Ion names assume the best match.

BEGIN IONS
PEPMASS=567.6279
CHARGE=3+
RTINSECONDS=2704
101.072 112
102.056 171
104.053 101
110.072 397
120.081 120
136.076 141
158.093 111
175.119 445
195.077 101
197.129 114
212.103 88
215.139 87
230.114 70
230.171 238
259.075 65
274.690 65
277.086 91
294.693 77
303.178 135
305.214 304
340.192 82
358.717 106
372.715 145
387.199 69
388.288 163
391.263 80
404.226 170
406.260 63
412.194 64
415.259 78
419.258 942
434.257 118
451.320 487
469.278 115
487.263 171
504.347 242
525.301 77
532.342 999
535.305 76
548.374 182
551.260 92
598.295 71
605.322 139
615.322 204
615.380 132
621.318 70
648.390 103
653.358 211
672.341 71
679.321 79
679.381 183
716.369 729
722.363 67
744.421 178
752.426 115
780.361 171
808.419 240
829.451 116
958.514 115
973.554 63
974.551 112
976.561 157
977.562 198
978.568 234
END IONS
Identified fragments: b2 (532.342), b1 (419.258), y7-64 (716.369), y1 (175.119), cleaved tag (305.214), a2 (504.347), b4 (808.419), y6-64 (615.322), b3 (679.381), b4-64 (744.421), E immonium (102.056), y5-64 (487.263), y7 (780.361), y4 (404.226), y3 (303.178), b3-64 (615.380), y8-64 (829.451), Q immonium (101.072), y1-17 (158.093), M immonium (104.053), y5 (551.260), int TGA-18 (212.103), a1 (391.263), y6 (679.321), int TGA (230.114), y4-17 (387.199)
ID: [+304.2071]-NIM[+15.9949]EITQM[+15.9949]TGAR (prob. 0.99)
Theoretical neutral mass: 1699.8558 Da
Share of listed intensity explained: 56%
Backbone bonds with an ion: 10 of 11
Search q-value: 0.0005

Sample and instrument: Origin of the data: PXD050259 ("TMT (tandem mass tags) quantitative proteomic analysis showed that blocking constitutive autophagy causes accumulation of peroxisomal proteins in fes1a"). Source organism: Arabidopsis thaliana. Peptides were generated by digestion with trypsin. Data were collected with HCD fragmentation on Q Exactive HF.